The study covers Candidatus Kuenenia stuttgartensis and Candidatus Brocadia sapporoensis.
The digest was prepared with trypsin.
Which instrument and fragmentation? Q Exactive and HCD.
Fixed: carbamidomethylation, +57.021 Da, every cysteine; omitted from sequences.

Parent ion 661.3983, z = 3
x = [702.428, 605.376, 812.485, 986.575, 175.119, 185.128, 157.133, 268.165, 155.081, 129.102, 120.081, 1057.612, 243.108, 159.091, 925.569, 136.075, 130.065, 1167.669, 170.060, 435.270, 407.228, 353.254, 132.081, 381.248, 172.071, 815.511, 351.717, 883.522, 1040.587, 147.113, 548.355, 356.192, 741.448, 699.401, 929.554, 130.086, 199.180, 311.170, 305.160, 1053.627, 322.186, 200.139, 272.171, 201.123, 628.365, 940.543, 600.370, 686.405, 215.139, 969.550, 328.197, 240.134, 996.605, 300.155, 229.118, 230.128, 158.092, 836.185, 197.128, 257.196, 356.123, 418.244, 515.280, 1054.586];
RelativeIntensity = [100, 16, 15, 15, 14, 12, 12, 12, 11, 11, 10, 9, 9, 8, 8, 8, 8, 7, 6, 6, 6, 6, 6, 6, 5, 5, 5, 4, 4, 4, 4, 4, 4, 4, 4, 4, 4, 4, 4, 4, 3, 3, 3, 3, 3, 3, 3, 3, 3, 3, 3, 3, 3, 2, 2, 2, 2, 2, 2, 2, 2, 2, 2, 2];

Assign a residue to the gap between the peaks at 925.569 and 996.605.
The separation is 71.036, consistent with alanine (A) at residue mass 71.037.

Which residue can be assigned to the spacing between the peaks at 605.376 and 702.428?
gap=97.052; residue=proline (P); residue mass=97.053

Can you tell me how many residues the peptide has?
The peptide is 18 residues long.

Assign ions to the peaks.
{"y1": 175.119, "y2": 322.186, "y3": 435.270, "y4": 548.355, "y5": 605.376, "y6": 702.428, "y6^2+": 351.717, "y7": 815.511, "y8": 929.554, "y9": 986.575, "y10": 1057.612, "b2": 257.196, "b2^2+": 129.102, "b4": 515.280, "b5": 628.365, "b6": 741.448, "b7": 812.485, "b8": 925.569, "b9": 996.605, "b10": 1053.627, "b11": 1167.669, "y1-17": 158.092, "y2-17": 305.160, "y3-17": 418.244, "y9-17": 969.550, "y10-17": 1040.587, "a5": 600.370, "internal-PG": 155.081, "internal-LA-28": 157.133, "internal-GN": 172.071, "internal-LA": 185.128, "internal-AGN": 243.108, "internal-IPG": 268.165, "internal-IAGN": 356.192, "internal-IPGI": 381.248, "immonium F": 120.081}

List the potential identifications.
KKEEILAIAGNIPGIIFR (99%)

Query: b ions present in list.
b2, b4, b5, b6, b7, b8, b9, b10 and b11.

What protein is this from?
dITP/XTP pyrophosphatase (KsCSTR_42810, A0A2C9CI57, Kuenenia stuttgartiensis), residues 22 to 39 (shared; other genes: 1).